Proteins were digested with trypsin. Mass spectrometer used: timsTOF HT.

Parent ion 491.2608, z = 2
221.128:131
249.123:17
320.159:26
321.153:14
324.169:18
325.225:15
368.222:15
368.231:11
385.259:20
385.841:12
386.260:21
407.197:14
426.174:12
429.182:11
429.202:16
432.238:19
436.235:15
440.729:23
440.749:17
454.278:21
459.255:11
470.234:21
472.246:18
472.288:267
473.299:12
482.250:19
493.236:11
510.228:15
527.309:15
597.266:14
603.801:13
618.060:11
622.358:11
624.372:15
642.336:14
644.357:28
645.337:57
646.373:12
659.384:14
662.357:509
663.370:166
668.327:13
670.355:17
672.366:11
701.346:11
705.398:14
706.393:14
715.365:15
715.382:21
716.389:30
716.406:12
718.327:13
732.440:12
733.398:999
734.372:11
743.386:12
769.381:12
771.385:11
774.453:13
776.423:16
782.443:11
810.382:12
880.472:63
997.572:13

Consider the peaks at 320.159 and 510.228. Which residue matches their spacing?
Gap: 190.069 | Match: tryptophan (W) with oxidation to kynurenine | Residue mass: 190.074

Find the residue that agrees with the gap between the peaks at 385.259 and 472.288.
They sit 87.029 apart, and that matches serine (S) (residue mass 87.032).

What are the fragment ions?
221.128	a2
249.123	b2
320.159	b3
368.231	y3-NH3
385.259	y3
440.729	y7^2
454.278	y4-H2O
472.288	y4
482.250	p-H2O^2
510.228	b4
597.266	b5
644.357	y5-H2O
645.337	y5-NH3
662.357	y5
715.382	y6-H2O
733.398	y6
880.472	y7

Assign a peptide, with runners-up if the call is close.
  TFAW(kyn)SPLR, probability 90%

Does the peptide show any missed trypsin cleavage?
Count: 0.

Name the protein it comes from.
DNA-binding protein HMt-2 (NEF87_005109, A0ABY6I2C3), residues 7 to 14 (shared; other genes: 1).

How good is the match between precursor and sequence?
The calculated value is m/z 491.2613, and the resulting error is -0.9 ppm.